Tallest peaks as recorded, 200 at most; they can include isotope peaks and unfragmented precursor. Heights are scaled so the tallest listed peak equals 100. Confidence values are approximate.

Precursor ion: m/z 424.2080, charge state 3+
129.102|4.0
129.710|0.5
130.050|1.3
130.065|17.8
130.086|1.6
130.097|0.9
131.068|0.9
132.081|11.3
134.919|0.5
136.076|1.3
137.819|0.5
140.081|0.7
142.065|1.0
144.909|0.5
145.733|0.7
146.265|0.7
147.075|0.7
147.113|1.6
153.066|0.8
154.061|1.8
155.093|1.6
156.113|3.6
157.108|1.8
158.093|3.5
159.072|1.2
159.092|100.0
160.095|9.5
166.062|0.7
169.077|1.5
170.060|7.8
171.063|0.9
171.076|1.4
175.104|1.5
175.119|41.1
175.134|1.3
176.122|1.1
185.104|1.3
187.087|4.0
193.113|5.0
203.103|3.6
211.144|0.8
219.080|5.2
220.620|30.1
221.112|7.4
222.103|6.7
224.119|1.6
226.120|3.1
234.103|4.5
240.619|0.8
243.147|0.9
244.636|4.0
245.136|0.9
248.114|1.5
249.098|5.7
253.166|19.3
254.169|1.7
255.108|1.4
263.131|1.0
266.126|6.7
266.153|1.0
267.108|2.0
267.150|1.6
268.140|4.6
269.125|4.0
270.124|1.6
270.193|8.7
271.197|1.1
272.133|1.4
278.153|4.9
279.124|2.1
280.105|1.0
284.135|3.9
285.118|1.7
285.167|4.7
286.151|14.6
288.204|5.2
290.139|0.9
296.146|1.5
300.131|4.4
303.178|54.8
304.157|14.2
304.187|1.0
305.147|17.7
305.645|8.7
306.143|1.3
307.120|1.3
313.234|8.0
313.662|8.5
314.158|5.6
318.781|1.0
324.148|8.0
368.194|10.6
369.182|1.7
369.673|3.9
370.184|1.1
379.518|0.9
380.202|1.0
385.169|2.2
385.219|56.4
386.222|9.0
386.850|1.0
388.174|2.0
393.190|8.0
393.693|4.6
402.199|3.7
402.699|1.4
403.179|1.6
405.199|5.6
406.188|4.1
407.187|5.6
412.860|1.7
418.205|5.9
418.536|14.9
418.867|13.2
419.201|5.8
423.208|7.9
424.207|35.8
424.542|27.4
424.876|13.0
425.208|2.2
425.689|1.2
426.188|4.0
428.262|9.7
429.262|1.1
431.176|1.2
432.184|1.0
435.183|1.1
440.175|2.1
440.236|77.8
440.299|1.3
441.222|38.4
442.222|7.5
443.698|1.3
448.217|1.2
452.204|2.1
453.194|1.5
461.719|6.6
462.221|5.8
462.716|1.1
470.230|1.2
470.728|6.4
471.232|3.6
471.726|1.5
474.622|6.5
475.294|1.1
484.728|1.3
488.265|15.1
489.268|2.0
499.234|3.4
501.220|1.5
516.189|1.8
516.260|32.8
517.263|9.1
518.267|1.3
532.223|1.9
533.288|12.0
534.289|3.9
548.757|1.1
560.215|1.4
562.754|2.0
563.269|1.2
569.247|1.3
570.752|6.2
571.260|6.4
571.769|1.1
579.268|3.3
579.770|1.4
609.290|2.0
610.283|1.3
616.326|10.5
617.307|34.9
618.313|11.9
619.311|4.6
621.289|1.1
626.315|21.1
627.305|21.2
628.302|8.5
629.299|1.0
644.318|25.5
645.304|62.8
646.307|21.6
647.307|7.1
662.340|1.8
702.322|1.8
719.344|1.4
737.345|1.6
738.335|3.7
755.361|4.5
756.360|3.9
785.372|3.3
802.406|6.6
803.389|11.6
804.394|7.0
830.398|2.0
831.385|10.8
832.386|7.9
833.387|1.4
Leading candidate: IRDMQ(deam)WHQR
Posterior probability: 0.99
Chemical formula: C54H83N19O15S
Mass error: -1.2 ppm
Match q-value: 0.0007
From protein: Beta-crystallin B2 (CRYBB2, P43320)
Observed mass: 1269.602 Da
Assignments: W immonium 159.092 | y3+ 440.236 | b5+ 645.304 | b3+ 385.219 | y2+ 303.178 | y1+ 175.119 | precursor+++ 424.207 | a5+ 617.307 | b4+ 516.260 | y3++ 220.620 | precursor+++ isotope 424.542 | b5+ isotope 646.307 | y4+ 626.315 | b2-NH3+ 253.166 | y4-NH3++ 305.147 | a4+ 488.265 | precursor-NH3+++ 418.536 | y2-NH3+ 286.151 | precursor-NH3+++ isotope 418.867 | precursor+++ 2nd isotope 424.876 | a5+ isotope 618.313 | a6+ 803.389 | b6+ 831.385 | b3-NH3+ 368.194 | W immonium isotope 160.095 | b4+ isotope 517.263 | b3+ isotope 386.222 | b2+ 270.193 | y4++ 313.662 | internal WH 324.148 | b6+ isotope 832.386 | b5+ 2nd isotope 647.307 | a6+ isotope 804.394 | internal HQ 266.126 | y8-NH3++ 570.752 | precursor-H2O+++ 418.205 | precursor-NH3+++ 2nd isotope 419.201 | b6-H2O++ 407.187 | b3++ 193.113 | y2-H2O+ 285.167 | a5+ 2nd isotope 619.311 | y5+ 755.361 | y5-NH3++ 369.673 | y5+ isotope 756.360 | y5-NH3+ 738.335 | y1-NH3+ 158.093 | b4-NH3+ 499.234 | y8++ 579.268 | precursor+++ 3rd isotope 425.208 | internal WHQ 452.204 | y4-NH3+ 609.290 | a4+ isotope 489.268 | internal RDMQ(deam) 532.223 | y1-H2O+ 157.108 | b2-NH3+ isotope 254.169 | internal RDM 403.179 | y7++ 501.220 | b6+ 2nd isotope 833.387 | internal RD 272.133 | y8++ isotope 579.770 | b4+ 2nd isotope 518.267 | b7++ 484.728 | y1+ isotope 176.122 | b8++ 548.757 | b2+ isotope 271.197

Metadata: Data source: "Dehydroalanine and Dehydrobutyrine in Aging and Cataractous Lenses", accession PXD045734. The sample derives from Homo sapiens. Lens regions homogenized and split into water-soluble, urea-soluble and urea-insoluble fractions; reduced, alkylated, trypsin-digested, STAGE-tip cleaned; nanoLC C18 90-min gradient, Q Exactive Plus, data-dependent HCD MS/MS. Conditions of this sample: material: lens fiber cells; extract: urea-insoluble fraction. The enzyme used for digestion was trypsin. The fragmentation method was HCD.